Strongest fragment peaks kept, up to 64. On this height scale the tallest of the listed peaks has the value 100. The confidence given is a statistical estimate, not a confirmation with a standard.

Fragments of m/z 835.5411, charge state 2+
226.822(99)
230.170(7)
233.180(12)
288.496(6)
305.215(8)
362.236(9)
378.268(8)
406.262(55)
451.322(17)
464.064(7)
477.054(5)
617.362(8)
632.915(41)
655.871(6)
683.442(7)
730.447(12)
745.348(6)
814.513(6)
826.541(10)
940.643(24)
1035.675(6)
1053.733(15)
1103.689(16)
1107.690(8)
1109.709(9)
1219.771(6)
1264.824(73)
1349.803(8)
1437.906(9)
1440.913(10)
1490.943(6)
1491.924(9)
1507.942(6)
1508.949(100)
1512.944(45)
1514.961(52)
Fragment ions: {"305.215": "cleaved tag", "378.268": "a1", "406.262": "b1", "451.322": "y1", "617.362": "b3", "632.915": "y6++", "730.447": "b4", "814.513": "internal PNLGK(tmtpro)", "826.541": "prec-H2O++", "940.643": "y3", "1053.733": "y4", "1219.771": "b6", "1264.824": "y6"}
Best candidate: (tmtpro)-TPNLGK(tmtpro)K(tmtpro)
Probability: 0.85
Formula: C57[13C]21H135N13[15N]6O19 | Theoretical neutral mass: 1669.0708 Da | Matched intensity: 39% | Backbone bonds with an ion: 4 of 6 | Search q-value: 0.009 | Residues whose order the peaks leave open: P2-N3, G5-K6

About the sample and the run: Proteolysis was carried out with trypsin. The experiment used Orbitrap Fusion Lumos as its mass spectrometer.